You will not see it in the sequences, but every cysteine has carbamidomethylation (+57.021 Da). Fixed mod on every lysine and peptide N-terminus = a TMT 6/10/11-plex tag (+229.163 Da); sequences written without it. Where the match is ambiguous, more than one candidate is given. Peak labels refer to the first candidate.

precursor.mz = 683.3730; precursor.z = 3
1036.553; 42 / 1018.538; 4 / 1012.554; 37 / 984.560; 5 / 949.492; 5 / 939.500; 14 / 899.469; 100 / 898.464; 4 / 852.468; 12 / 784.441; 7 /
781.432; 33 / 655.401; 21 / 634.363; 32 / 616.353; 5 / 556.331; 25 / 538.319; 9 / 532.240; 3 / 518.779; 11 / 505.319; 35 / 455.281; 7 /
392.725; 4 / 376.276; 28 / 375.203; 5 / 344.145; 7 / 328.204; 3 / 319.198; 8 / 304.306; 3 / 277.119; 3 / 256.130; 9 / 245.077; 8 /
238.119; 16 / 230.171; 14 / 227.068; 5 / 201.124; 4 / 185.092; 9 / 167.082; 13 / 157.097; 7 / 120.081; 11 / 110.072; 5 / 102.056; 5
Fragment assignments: y1 (376.276), y2 (505.319), y3 (634.363), y4 (781.432), y5 (852.468), y6 (939.500), y7 (1036.553), y7++ (518.779), b3 (455.281), b4 (556.331), b5 (655.401), b6 (784.441), b7 (899.469), b8 (1012.554), y3-H2O (616.353), y7-H2O (1018.538), b4-H2O (538.319), a8 (984.560), int. PS-CO (157.097), int. PS-H2O (167.082), int. PS (185.092), int. TV (201.124), int. ED-H2O (227.068), int. PSA-H2O (238.119), int. ED (245.077), int. PSA (256.130), int. FE (277.119), int. VED (344.145), int. PSAFE (532.240), Imm-E (102.056), Imm-F (120.081), whole tag (230.171)
Top hit: GPATVEDLPSAFEEK
Posterior probability: 0.99
Formula: C86[13C]8H148N18[15N]2O30 | Cleavages seen: 12 of 14 | Organism: Rattus norvegicus | Neutral mass: 2047.097 Da

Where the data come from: The sample derives from Rattus norvegicus. Sample conditions: material: adenohypophysis; multiplexed conditions: negative control and GnRH (gonadorelin) treated. The enzyme used for digestion was trypsin. Fragmentation was carried out by HCD, with Q Exactive HF as the instrument.